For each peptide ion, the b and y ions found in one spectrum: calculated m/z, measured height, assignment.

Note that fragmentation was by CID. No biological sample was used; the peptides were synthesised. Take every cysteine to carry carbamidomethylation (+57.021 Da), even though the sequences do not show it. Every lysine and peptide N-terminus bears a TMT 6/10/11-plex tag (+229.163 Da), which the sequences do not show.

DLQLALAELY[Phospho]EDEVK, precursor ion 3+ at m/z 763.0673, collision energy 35
<peaks>
(345.197 2) = b1
(360.210 2) = y4++
(376.276 100) = y1
(458.281 3) = b2
(475.344 27) = y2
(546.247 2) = y6++
(586.340 12) = b3
(602.789 16) = y7++
(604.387 13) = y3
(667.310 14) = y8++
(699.424 32) = b4
(702.828 8) = y9++
(719.414 37) = y4
(770.461 12) = b5
(848.456 14) = y5
(851.431 5) = y12++
(883.545 23) = b6
(915.460 2) = y13++
(954.582 27) = b7
(1083.625 21) = b8
(1091.486 15) = y6
(1196.709 14) = b9
(1204.570 2) = y7
(1439.739 7) = b10
</peaks>

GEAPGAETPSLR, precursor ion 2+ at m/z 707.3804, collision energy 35
<peaks>
(287.192 10) = b1
(288.203 2) = y2
(375.235 2) = y3
(387.211 2) = y7++
(415.722 4) = y8++
(416.234 83) = b2
(464.248 1) = y9++
(472.288 29) = y4
(487.271 78) = b3
(499.767 1) = y10++
(564.288 1) = y11++
(573.336 97) = y5
(584.324 5) = b4
(641.346 15) = b5
(712.383 14) = b6
(773.415 5) = y7
(830.437 9) = y8
(841.425 97) = b7
(927.489 100) = y9
(942.473 59) = b8
(998.527 51) = y10
(1039.526 3) = b9
(1126.558 7) = b10
(1127.569 10) = y11
(1239.642 22) = b11
</peaks>

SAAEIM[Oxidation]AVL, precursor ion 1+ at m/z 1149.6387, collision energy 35
<peaks>
(388.239 2) = b2
(459.276 5) = b3
(588.319 23) = b4
(701.403 30) = b5
(848.439 19) = b6
(919.476 41) = b7
(1018.544 100) = b8
</peaks>

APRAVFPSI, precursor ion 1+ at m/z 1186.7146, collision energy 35
<peaks>
(463.255 9) = y4
(554.361 57) = b3
(625.398 17) = b4
(633.361 2) = y6
(724.467 32) = b5
(789.462 2) = y7
(871.535 77) = b6
(886.515 100) = y8
(968.588 11) = b7
(1055.620 81) = b8
</peaks>

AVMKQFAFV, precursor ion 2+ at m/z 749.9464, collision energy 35
<peaks>
(301.207 6) = b1
(400.276 6) = b2
(444.791 5) = b4++
(508.820 21) = b5++
(531.316 3) = b3
(582.354 36) = b6++
(617.873 100) = b7++
(691.407 76) = b8++
(888.574 3) = b4
(968.577 5) = y6
(1016.633 2) = b5
(1099.617 8) = y7
(1163.701 1) = b6
(1198.686 7) = y8
(1234.738 2) = b7
</peaks>